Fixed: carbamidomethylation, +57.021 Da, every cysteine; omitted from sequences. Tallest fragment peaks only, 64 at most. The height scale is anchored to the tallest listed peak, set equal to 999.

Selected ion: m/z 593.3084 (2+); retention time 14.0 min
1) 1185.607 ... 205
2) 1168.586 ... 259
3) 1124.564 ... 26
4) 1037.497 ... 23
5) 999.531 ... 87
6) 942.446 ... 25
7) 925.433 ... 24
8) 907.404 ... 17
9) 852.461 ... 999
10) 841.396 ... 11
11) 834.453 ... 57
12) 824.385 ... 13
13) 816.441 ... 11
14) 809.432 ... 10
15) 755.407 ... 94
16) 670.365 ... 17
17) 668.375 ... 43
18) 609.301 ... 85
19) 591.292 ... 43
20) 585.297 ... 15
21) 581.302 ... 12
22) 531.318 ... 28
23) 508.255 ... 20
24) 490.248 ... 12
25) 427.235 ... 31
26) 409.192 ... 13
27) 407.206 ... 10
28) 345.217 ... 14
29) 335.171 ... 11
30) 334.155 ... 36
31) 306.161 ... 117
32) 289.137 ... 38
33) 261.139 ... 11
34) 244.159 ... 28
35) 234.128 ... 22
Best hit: WFPSHSVTPK - very high
Calculated mass: 1184.5978 Da; Precursor error: +3.7 ppm; Explained intensity: 74%; Bond coverage: 7 of 9; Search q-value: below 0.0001; Observed mass: 1184.602 Da; Order not shown by the fragments: S6-V7, P9-K10
Ion assignments:
306.16 a2
334.16 b2
345.22 y3
508.26 internal-PSHSV
531.32 y5
609.30 internal-PSHSVT
668.38 y6
755.41 y7
834.45 y8-H2O
841.40 b7
852.46 y8
942.45 b8
999.53 y9
1185.61 precursor

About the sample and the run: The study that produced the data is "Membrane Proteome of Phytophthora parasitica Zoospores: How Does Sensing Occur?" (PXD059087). The biological source of the sample is Phytophthora nicotianae. The protein sample was treated with trypsin for digestion. Recorded on timsTOF Pro.